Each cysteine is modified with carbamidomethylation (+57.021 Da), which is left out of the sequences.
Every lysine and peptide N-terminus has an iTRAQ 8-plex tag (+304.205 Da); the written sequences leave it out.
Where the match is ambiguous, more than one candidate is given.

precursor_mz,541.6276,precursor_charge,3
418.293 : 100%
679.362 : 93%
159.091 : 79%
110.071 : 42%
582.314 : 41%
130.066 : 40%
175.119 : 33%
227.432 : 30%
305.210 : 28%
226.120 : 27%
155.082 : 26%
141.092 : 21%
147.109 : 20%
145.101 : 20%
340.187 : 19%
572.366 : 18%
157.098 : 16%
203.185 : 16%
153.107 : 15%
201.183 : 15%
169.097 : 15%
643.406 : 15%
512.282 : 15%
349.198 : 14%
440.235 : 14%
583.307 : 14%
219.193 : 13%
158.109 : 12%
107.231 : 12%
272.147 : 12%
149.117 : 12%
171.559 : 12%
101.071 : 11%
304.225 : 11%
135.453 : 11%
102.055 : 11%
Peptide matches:
* LPGAWDPAAHQR [almost certain, 99%]
Molecular formula: C66[13C]7H111N22[15N]O19; Monoisotopic mass: 1621.8632 Da; Precursor mass error: -1.4 ppm; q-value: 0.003; Residues the ladder does not order: P2-G3, W5-D6, H10-Q11
Peak annotations: y1 175.119, y3 440.235, y5 582.314, y6 679.362, y6++ 340.187, b1 418.293, b3 572.366, b4 643.406, PG internal 155.082, PA internal 169.097, PGA internal 226.120, imm(Q) 101.071, imm(H) 110.071, imm(W) 159.091, tag ion 305.210

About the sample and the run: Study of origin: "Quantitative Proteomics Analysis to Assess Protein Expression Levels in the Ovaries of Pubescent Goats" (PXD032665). Sample species: Capra hircus. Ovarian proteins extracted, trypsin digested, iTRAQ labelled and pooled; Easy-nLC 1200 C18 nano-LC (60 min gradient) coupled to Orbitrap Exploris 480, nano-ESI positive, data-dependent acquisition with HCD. The sample: strain: Anhui white goat; material: ovary; itraq mix: prepubertal and pubertal ovaries. Peptides were produced with trypsin as the protease.